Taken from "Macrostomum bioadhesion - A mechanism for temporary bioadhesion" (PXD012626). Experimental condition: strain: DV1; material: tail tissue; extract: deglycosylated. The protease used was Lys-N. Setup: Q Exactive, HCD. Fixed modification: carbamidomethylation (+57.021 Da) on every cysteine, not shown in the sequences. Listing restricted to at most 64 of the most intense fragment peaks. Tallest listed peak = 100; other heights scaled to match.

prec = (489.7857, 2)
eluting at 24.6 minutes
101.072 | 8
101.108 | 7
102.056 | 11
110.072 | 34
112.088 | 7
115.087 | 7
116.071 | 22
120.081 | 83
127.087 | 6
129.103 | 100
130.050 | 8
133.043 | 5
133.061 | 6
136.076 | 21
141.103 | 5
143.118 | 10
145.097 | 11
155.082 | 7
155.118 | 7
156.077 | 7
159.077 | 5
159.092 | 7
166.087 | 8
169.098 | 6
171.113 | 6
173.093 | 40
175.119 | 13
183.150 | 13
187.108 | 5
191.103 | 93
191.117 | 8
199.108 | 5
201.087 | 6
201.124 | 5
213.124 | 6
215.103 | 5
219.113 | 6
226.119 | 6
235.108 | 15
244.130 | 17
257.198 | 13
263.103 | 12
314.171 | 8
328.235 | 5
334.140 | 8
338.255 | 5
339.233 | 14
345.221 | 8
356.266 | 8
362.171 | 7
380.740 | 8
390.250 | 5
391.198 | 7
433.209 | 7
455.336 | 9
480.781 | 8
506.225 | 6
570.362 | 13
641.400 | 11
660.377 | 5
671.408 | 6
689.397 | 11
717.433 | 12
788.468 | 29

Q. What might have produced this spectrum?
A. KKVVDFATA
Chance of being right: 99%
Competing matches: none close

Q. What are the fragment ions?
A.
| m/z | ion |
|---|---|
| 191.103 | y2+ |
| 120.081 | immonium F |
| 173.093 | y2-H2O+ |
| 788.468 | b7+ |
| 244.130 | y3-H2O+ |
| 235.108 | int. DF-CO |
| 257.198 | b2+ |
| 570.362 | b5+ |
| 717.433 | b6+ |
| 263.103 | int. DF |
| 455.336 | b4+ |
| 356.266 | b3+ |
| 334.140 | int. DFA |
| 314.171 | int. VVD |
| 480.781 | p-H2O++ |
| 191.117 | int. FA-CO |
| 391.198 | y4-H2O+ |
| 362.171 | int. VDF |
| 101.108 | a1+ |
| 433.209 | int. VDFA |
| 506.225 | y5-H2O+ |
| 219.113 | int. FA |
| 187.108 | int. VD-CO |
| 215.103 | int. VD |
| 338.255 | b3-H2O+ |

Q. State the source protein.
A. Ras-related protein Rab-1A (BOX15_Mlig021038g1, A0A267G7T7), residues 128 to 136 (shared; other genes: 2).

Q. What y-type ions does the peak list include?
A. y2.

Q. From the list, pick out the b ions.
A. b2, b3, b4, b5, b6 and b7.

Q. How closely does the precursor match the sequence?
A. The theoretical m/z is 489.7846, which gives an error of +2.3 ppm.